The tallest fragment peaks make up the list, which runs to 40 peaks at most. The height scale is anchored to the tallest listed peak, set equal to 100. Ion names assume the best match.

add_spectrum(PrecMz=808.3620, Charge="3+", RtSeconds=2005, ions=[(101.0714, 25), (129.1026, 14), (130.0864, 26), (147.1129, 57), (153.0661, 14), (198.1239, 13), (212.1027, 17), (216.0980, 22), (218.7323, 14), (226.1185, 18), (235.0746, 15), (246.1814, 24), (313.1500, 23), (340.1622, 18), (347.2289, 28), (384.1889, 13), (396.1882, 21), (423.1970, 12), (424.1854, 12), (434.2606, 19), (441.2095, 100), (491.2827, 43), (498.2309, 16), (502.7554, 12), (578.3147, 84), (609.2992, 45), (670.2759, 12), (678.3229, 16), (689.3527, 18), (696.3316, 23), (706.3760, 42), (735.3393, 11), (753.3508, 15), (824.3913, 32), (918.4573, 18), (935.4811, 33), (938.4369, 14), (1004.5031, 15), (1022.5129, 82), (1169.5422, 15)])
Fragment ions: a1+ = 101.0714 | y1-H2O+ = 129.1026 | y1-NH3+ = 130.0864 | y1+ = 147.1129 | a2+ = 198.1239 | internal PN = 212.1027 | internal NT = 216.0980 | b2+ = 226.1185 | internal SM(+15.99) = 235.0746 | y2+ = 246.1814 | internal PNT = 313.1500 | b3+ = 340.1622 | y3+ = 347.2289 | internal NTPA = 384.1889 | b4-H2O+ = 423.1970 | b4-NH3+ = 424.1854 | y4+ = 434.2606 | b4+ = 441.2095 | y5+ = 491.2827 | internal PASGAN = 498.2309 | y10-H2O++ = 502.7554 | y6+ = 578.3147 | b6+ = 609.2992 | b7-H2O+ = 678.3229 | y7-NH3+ = 689.3527 | b7+ = 696.3316 | y7+ = 706.3760 | b8-H2O+ = 735.3393 | b8+ = 753.3508 | b9+ = 824.3913 | y9-NH3+ = 918.4573 | y9+ = 935.4811 | b10+ = 938.4369 | y10-H2O+ = 1004.5031 | y10+ = 1022.5129 | y11+ = 1169.5422
Possible sequences:
1. (+57.02)-APNTPASGANGDGSM(+15.99)SQTQSGSTVK	moderate
Precursor neutral mass: 2422.064 Da

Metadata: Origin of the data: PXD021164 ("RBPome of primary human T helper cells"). The sample under study is from Homo sapiens. The sample: material: CD4+ T helper cells (TH0 culture); treatment: UV crosslinking; extract: oligo-dT RNA interactome capture eluate, RNase treated. Proteins were cut into peptides with trypsin. For these measurements the instrument was Q Exactive HF and fragmentation was done by HCD.